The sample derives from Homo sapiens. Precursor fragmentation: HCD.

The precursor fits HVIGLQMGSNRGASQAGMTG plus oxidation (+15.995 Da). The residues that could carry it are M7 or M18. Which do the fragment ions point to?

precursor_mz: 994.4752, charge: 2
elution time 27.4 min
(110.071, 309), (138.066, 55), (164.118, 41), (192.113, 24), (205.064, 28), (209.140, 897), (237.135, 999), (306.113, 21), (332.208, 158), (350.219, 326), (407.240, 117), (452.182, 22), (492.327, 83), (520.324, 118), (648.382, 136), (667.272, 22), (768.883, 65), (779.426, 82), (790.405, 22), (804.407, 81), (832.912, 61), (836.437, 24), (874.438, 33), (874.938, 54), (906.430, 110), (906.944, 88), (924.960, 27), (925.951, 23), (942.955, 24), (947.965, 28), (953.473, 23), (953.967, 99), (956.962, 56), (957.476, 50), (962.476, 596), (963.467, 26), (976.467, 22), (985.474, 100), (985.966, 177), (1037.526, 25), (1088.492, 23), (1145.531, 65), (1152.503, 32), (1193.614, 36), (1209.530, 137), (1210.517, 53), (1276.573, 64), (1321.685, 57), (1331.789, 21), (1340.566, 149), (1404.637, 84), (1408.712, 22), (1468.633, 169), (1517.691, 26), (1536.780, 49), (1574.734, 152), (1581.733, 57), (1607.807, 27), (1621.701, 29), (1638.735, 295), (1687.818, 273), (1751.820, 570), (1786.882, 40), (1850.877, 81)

b7 at 779.426, b16 2+ at 804.407 and y13 at 1209.530 can be explained by M18 but not by M7. The residue carrying it is M18: HVIGLQMGSNRGASQAGM[Oxidation]TG.

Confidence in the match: almost certain, 99%
Peak identities:
452.182	y5
667.272	y7
1152.503	y12
1209.530	y13
1340.566	y14
1468.633	y15
1581.733	y16
1638.735	y17
1751.820	y18
1850.877	y19
925.951	y19 2+
237.135	b2
350.219	b3
407.240	b4
520.324	b5
648.382	b6
779.426	b7
836.437	b8
1037.526	b10
1193.614	b11
1321.685	b13
1408.712	b14
1536.780	b15
768.883	b15 2+
1607.807	b16
804.407	b16 2+
832.912	b17 2+
906.430	b18 2+
956.962	b19 2+
306.113	y3-H2O
1145.531	y13-CH4SO
1276.573	y14-CH4SO
1404.637	y15-CH4SO
1574.734	y17-CH4SO
1621.701	y17-NH3
1687.818	y18-CH4SO
1786.882	y19-CH4SO
332.208	b3-H2O
947.965	b19-H2O 2+
209.140	a2
492.327	a5
962.476	p-CH4SO 2+
985.474	p-H2O 2+
985.966	p-NH3 2+
205.064	int GM[Oxidation]
110.071	immonium H